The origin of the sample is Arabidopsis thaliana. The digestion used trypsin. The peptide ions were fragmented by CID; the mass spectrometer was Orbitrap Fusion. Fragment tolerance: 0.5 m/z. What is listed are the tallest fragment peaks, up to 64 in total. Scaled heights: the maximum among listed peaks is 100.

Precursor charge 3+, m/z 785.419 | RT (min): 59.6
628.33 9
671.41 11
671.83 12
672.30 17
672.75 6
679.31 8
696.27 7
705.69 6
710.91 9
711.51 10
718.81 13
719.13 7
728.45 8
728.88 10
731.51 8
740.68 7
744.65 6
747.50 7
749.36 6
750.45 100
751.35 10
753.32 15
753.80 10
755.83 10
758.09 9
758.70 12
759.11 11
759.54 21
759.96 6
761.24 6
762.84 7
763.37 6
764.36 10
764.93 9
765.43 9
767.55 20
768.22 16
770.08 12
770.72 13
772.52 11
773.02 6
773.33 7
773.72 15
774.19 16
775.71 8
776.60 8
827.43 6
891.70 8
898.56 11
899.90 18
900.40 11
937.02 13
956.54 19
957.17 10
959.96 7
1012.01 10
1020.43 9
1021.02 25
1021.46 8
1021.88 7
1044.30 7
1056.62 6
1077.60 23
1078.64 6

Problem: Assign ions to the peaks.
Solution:
750.45 → y20-18(3+)
1021.02 → y18(2+) or b18(2+)
1077.60 → y19(2+)
956.54 → y17(2+)
899.90 → y16(2+)
770.72 → y14(2+)
898.56 → y9
764.36 → b13(2+)
728.88 → b12(2+)
628.33 → y6
679.31 → b11(2+)
827.43 → y8

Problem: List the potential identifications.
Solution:
* SLLEIQMEEQRVAQAEALAPK (very strong, 99%)